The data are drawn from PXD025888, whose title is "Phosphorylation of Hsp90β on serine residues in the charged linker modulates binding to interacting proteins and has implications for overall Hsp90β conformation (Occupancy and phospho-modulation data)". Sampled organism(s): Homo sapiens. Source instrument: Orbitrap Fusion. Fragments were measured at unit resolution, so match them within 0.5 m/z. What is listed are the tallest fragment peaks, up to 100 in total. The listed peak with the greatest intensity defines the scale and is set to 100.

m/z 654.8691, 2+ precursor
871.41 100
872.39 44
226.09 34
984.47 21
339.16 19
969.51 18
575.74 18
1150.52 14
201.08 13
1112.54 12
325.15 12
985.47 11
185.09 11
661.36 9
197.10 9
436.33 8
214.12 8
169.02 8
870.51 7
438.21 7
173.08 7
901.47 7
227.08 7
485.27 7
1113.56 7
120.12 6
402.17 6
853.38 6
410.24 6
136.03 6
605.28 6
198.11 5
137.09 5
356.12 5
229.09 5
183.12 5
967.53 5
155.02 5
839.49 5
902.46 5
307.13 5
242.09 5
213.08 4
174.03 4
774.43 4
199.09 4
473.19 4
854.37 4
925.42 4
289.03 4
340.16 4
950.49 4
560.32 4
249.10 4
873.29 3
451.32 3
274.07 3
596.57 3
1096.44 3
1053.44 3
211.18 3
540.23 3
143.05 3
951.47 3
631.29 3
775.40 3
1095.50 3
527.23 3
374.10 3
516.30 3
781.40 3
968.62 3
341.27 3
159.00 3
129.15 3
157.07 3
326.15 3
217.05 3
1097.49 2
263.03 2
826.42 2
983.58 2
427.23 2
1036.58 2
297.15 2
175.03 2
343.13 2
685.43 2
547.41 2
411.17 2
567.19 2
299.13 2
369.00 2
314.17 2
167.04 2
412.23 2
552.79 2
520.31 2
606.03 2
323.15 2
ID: VPQLPITNFNR[Label:13C(6)15N(4)] [0.99]
Mods: a heavy SILAC label on R11
Elemental formula: C53[13C]6H95N13[15N]4O16
Monoisotopic mass: 1307.7225 Da
Mass error: +0.8 ppm
Explained intensity: 45%
From protein: Filamin-C (FLNC, Q14315)
Position in protein: 173-183
Species: Homo sapiens
Residues whose order the peaks leave open: V1-P2, N8-F9
Fragment annotation: 120.12: immonium F, 167.04: y1-H2O, 169.02: a2, 185.09: y1, 197.10: b2, 297.15: a3, 299.13: y2, 307.13: b3-H2O, 325.15: b3, 410.24: a4, 438.21: b4, 560.32: y4, 631.29: b6-NH3, 661.36: y5, 774.43: y6, 853.38: y7-H2O, 871.41: y7, 872.39: y7 isotope, 967.53: y8-NH3, 968.62: y8-NH3 isotope, 984.47: y8, 985.47: y8 isotope, 1095.50: y9-NH3, 1112.54: y9, 1113.56: y9 isotope